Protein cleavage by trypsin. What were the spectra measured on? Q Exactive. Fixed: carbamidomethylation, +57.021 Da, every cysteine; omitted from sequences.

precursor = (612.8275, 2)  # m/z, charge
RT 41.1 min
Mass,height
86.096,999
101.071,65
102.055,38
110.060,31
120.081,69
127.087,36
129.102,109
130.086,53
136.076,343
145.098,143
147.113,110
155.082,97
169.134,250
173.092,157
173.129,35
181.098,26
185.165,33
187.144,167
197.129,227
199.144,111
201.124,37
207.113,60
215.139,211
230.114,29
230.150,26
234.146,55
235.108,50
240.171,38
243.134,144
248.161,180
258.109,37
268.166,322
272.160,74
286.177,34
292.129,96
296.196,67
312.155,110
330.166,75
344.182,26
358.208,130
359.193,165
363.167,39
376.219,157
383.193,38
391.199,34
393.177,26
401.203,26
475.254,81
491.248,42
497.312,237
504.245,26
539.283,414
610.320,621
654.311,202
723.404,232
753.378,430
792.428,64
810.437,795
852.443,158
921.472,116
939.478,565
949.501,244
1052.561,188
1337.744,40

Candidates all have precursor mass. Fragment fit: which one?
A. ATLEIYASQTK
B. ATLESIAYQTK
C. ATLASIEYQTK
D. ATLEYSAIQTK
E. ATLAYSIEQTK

Candidate B: ATLESIAYQTK. Matched b and y ions stand at 8 for A, 11 for B, 8 for C, 8 for D and 7 for E.

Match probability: 99%
Fragment assignments:
86.10,imm(L/I)
101.07,imm(Q)
102.06,imm(E)
129.10,y1-H2O
130.09,y1-NH3
136.08,imm(Y)
145.10,a2
147.11,y1
155.08,b2-H2O
173.09,b2
173.13,internal-SI-CO
187.14,internal-TL-CO
197.13,internal-TL-H2O
201.12,internal-SI
207.11,internal-AY-CO
215.14,internal-TL
230.11,internal-QT
230.15,y2-H2O
235.11,internal-AY
243.13,internal-LE
248.16,y2
268.17,b3-H2O
272.16,internal-SIA
286.18,b3
292.13,internal-YQ
312.16,internal-LES-H2O
330.17,internal-LES
344.18,internal-TLE
358.21,y3-H2O
359.19,y3-NH3
363.17,internal-AYQ
376.22,y3
393.18,internal-YQT
401.20,internal-ESIA
539.28,y4
610.32,y5
723.40,y6
792.43,y7-H2O
810.44,y7
921.47,y8-H2O
939.48,y8
1052.56,y9